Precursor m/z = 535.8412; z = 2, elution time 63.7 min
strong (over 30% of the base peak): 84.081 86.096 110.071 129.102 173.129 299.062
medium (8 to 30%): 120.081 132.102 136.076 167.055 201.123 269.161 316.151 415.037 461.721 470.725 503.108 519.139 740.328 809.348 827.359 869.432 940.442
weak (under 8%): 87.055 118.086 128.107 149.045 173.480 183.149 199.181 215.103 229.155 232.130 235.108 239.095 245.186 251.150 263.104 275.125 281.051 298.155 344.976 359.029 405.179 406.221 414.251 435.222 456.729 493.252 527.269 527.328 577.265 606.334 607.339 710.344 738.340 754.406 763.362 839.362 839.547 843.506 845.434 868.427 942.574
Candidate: KVWKIALNV
Confidence in the match: confident
Runners-up: none close
Modified residues: none | Calculated mass: 1069.6648 Da | Share of listed intensity explained: 22% | Cleavages seen: 5 of 8 | Taxon: Homo sapiens | Neutral mass: 1069.668 Da | Order not fixed by the main ion series: K4-L7
Assignments: [(84.081, "Imm-K-NH3"), (86.096, "Imm-L/I"), (87.055, "Imm-N"), (118.086, "y1"), (215.103, "y2-NH3"), (232.130, "y2"), (414.251, "b3"), (527.328, "precursor-NH3^2+"), (839.547, "b7"), (843.506, "y7"), (942.574, "y8")]

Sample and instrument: The sample was taken from Homo sapiens. Conditions of this sample: run type: fraction series; strain: SK-N-MC expressing HLA-A*02:01; material: cells; health: Ewing sarcoma; treatment: interferon gamma; dose: 100 IU/mL; time: 24 h; extract: HLA class I peptides (bb7.2 immunoprecipitation); fraction: 5. Prep note: protease digestion skipped. Tandem mass spectra were obtained on Orbitrap Fusion by means of HCD fragmentation.